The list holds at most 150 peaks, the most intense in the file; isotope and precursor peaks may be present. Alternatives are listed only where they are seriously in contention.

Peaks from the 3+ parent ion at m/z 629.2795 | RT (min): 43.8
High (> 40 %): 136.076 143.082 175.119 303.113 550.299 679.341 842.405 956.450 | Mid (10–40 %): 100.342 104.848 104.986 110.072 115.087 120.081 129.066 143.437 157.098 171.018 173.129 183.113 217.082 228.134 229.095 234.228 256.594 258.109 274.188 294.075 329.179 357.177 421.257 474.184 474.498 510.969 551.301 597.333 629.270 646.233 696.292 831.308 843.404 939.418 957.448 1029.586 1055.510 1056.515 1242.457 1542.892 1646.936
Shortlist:
- AADTDGDGQVNYEEFVR | 99%
Elemental formula: C79H116N22O32
Monoisotopic mass: 1884.8126 Da
Share of listed intensity explained: 66%
Cleavages seen: 12 of 16
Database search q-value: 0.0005
Protein match: Calmodulin-like protein 3 (CALML3, P27482)
Protein's organism: Homo sapiens
Observed mass: 1884.817 Da
Ion assignments:
- 175.119: y1
- 274.188: y2
- 421.257: y3
- 550.299: y4
- 679.341: y5
- 842.405: y6
- 956.450: y7
- 1055.510: y8
- 143.082: b2
- 258.109: b3
- 474.184: b5
- 646.233: b7
- 831.308: b9
- 939.418: y7-NH3
- 115.087: a2
- 217.082: int(DT)
- 228.134: int(QV)
- 120.081: imm(F)
- 136.076: imm(Y)
- 551.301: y4 M+1
- 843.404: y6 M+1
- 957.448: y7 M+1
- 1056.515: y8 M+1

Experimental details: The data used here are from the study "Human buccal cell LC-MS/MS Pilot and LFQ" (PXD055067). Organism: Homo sapiens. TRIzol protein extraction from buccal cells, buffer exchange to ammonium bicarbonate, ethyl acetate detergent removal, Lys-C/trypsin digestion; nanoLC C18 EasySpray 2 h gradient, Q Exactive HF-X top20 DDA, label-free quantification. Experimental condition: material: buccal epithelial cells; clinical group: healthy control. Digestion of the proteins employed trypsin. MS instrument: Q Exactive HF-X | fragmentation: HCD.